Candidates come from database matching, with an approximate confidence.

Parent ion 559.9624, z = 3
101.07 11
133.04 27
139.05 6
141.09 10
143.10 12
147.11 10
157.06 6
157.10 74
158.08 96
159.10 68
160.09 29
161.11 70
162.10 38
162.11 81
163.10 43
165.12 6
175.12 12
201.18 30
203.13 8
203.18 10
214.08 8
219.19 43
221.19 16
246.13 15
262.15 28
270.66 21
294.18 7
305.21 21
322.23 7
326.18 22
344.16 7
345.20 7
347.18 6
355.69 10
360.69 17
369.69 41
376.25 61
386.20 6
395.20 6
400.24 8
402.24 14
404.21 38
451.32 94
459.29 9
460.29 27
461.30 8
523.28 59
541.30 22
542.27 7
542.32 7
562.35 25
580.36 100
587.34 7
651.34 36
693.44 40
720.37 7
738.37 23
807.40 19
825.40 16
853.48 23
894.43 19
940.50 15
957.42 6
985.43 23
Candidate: [iTRAQ8plex]-AM[Oxidation]QSSC[Carbamidomethyl]LQ[Deamidated]K[iTRAQ8plex]
Estimated confidence: very high
Other possibilities: -
PTMs: an iTRAQ 8-plex tag on the N-terminus, oxidation on M2, carbamidomethylation on C6, deamidation on Q8 and an iTRAQ 8-plex tag on K9
Formula: C55[13C]14H120N18[15N]2O23S2
Calculated mass: 1676.8687 Da
Precursor error: -2.0 ppm
Matched intensity: 37%
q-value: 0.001
Species: Phaeodactylum tricornutum
Precursor neutral mass: 1676.865 Da
Marked peaks:
580.36	y(2)
451.32	y(1)
376.25	b(1)
523.28	b(2)
693.44	y(3)
651.34	b(3)
133.04	imm. C(cam)
562.35	y(2)-H2O
985.43	b(6)
738.37	b(4)
853.48	y(4)
305.21	tag ion
807.40	b(5)-H2O
825.40	b(5)
940.50	y(5)
101.07	imm. Q
459.29	b(2)-CH4SO
587.34	b(3)-CH4SO
720.37	b(4)-H2O

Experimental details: Species sampled: Phaeodactylum tricornutum. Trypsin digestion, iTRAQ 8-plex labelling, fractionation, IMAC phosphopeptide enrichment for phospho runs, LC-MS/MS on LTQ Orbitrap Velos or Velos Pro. Recorded for this sample: material: cells. Peptides were generated by digestion with trypsin. These spectra were measured on LTQ Orbitrap Velos.